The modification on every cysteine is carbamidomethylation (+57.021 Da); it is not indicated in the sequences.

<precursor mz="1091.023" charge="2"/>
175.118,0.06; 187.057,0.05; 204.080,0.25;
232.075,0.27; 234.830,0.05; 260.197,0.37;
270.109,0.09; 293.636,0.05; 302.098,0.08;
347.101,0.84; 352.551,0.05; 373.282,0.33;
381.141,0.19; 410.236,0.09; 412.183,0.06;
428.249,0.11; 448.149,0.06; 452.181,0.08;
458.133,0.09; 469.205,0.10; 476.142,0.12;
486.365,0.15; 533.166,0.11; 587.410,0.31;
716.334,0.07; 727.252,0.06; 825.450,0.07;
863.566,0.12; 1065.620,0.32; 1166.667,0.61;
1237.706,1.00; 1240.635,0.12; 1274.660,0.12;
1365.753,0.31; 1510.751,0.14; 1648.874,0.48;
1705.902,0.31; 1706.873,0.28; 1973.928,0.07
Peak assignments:
* 260.197 = y2
* 373.282 = y3
* 486.365 = y4
* 587.410 = y5
* 863.566 = y7
* 1065.620 = y9
* 1166.667 = y10
* 1237.706 = y11
* 1365.753 = y12
* 1648.874 = y15
* 1705.902 = y16
* 232.075 = b2
* 347.101 = b3
* 476.142 = b4
* 533.166 = b5
* 458.133 = b4-H2O
* 204.080 = a2
* 448.149 = a4
* 270.109 = internal GPD
* 302.098 = internal DEG
* 412.183 = internal PDAQ
Leading candidate: CADEGPDAQATSDYITLLLK
Estimated confidence: 99%
Not ruled out: nothing close
Elemental formula: C93H149N23O35S | Monoisotopic mass: 2180.0307 Da | Matched intensity: 78% | Cleavages seen: 13 of 19 | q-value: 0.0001 | Protein match: Putative cysteine desulfurase (csd, A0A060HNY5) | Protein positions: 46-65 | Organism: Nitrososphaera viennensis | Neutral mass: 2180.031 Da

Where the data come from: The sample under study is from Nitrososphaera viennensis EN76. Conditions of this sample: strain: EN76; material: cells; treatment: copper limitation (TETA chelator); time: 13 days; extract: TRIzol protein extract. Digestion protease: trypsin. Instrument of acquisition: Q Exactive Plus. The software merged each recognised isotope cluster into one peak at charge 1.